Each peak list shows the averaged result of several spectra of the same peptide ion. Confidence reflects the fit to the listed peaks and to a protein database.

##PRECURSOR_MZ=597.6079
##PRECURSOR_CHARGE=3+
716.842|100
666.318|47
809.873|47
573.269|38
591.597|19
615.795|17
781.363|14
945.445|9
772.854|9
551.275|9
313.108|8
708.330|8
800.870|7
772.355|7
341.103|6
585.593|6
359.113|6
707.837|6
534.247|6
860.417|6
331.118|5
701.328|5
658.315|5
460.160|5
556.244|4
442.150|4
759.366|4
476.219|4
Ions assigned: {"476.219": "y3 +WDR", "573.269": "y4 +P", "701.328": "y5 +Q", "945.445": "y7 +PF", "551.275": "y8(2+) +R", "615.795": "y9(2+) +E", "666.318": "y10(2+) +T", "716.842": "y11(2+) +T", "781.363": "y12(2+) +E", "809.873": "y13(2+) +G", "359.113": "b4", "460.160": "b5 +T", "556.244": "y4-NH3", "707.837": "y11-H2O(2+)", "708.330": "y11-NH3(2+)", "772.355": "y12-H2O(2+)", "772.854": "y12-NH3(2+)", "800.870": "y13-H2O(2+)", "341.103": "b4-H2O", "442.150": "b5-H2O", "331.118": "a4", "591.597": "parent-H2O(3+)"}
First choice: GDGETTERPFQPWDR
Probability correct: 0.99
Other contenders: none close
Molecular formula: C77H111N23O27
Share of listed intensity explained: 92%
Bond coverage: 10 of 14
Residues whose order the peaks leave open: G1-D2, P9-F10, W13-R15

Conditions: Source species: Zea mays. Fragmentation | CID.